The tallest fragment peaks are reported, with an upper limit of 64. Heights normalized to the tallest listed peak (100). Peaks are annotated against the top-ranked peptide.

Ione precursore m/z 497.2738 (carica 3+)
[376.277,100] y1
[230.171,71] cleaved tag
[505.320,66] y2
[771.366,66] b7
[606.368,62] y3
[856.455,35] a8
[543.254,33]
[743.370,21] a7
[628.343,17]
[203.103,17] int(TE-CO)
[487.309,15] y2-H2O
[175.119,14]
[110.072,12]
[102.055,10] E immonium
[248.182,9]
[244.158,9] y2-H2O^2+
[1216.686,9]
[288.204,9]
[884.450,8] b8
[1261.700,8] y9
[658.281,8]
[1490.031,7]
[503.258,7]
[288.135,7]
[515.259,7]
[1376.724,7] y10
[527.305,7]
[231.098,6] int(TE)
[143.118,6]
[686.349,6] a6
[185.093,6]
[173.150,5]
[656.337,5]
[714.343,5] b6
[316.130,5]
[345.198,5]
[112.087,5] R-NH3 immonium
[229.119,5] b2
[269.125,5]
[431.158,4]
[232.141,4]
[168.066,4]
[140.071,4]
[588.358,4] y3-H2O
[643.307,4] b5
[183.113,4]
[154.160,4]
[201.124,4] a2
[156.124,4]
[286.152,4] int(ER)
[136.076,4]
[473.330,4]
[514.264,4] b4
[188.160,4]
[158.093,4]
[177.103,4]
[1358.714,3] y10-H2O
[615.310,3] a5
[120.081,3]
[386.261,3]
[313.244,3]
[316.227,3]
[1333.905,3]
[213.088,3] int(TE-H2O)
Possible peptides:
#1 LDEREAGITEK(tmt) [confident]
Modified residues: a TMT 6/10/11-plex tag on K11; Calculated mass: 1488.7987 Da; Precursor error: +0.6 ppm; Cleavages seen: 9 of 10; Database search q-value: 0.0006; Protein match: Triosephosphate isomerase (TPI1, P60174); Location: 132-142; Measured neutral mass: 1488.800 Da

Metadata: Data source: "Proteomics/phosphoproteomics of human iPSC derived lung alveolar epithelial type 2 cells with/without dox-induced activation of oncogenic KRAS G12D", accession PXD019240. The sample comes from Homo sapiens. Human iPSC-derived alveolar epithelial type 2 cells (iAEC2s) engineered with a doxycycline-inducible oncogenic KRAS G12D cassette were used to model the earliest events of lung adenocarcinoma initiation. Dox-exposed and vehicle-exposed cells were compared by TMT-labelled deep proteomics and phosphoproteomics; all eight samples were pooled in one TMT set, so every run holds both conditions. The sample: strain: iPSC line with NKX2-1 GFP and SFTPC tdTomato reporters; material: iPSC-derived alveolar epithelial type 2 cells; genotype: doxycycline-inducible KRAS G12D in AAVS1; extract: whole proteome; tmt mix: doxycycline vs vehicle. The digesting enzyme was trypsin. Instrument | Q Exactive HF-X. The peak lists were processed by MaxQuant, which moves fragments of known charge to their 1+ m/z.